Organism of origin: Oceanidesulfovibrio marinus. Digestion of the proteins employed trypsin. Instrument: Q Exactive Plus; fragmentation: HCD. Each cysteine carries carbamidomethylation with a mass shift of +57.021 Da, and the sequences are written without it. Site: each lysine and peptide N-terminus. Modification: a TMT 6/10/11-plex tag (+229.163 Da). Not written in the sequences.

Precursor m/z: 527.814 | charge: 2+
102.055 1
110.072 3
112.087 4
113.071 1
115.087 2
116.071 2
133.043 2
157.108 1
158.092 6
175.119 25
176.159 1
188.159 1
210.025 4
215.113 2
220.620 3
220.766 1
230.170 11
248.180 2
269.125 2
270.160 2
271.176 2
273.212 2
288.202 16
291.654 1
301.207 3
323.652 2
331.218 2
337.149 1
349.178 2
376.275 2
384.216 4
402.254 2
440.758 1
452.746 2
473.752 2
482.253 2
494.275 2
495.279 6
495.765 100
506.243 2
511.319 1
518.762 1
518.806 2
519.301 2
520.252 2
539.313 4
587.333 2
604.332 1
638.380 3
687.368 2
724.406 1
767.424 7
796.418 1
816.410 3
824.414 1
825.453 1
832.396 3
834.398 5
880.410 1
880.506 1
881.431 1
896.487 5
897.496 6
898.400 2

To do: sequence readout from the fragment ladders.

Neutral precursor mass: 1053.613 Da, from m/z 527.814 at charge 2+.

For the y series, read from the C-terminus and start from water plus a proton (19.018):
y1 175.119: +156.101 = R
y2 288.202: +113.083 = L/I
y 724.406: +436.204 = an unread stretch
Whole peptide (MH+) minus the last y ion: 330.21 = T with the terminal +229.16

b series | from N-terminus | start H+ (1.007):
b1 331.218: +330.211 = T with the terminal +229.16
b2 402.254: +71.036 = A
b3 539.313: +137.059 = H
b4 638.380: +99.067 = V
b5 767.424: +129.044 = E
b6 880.506: +113.082 = L/I
Gap from the last b ion to MH+ - H2O: 156.10 = R

Result: TAHVELR, 1053.613 Da (calculated). The masses do not tell L from I, so that choice is not read from the ladders.

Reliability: confident
Peak annotations: 175.119: y1; 288.202: y2; 230.170: intact tag; 767.424: b5; 158.092: y1-NH3; 384.216: b5++; 539.313: b3; 112.087: imm(R-NH3); 110.072: imm(H); 638.380: b4; 402.254: b2; 271.176: y2-NH3; 518.806: precursor-H2O++; 519.301: precursor-NH3++; 331.218: b1; 440.758: b6++; 880.506: b6; 102.055: imm(E); 724.406: y6; 157.108: y1-H2O; 511.319: a3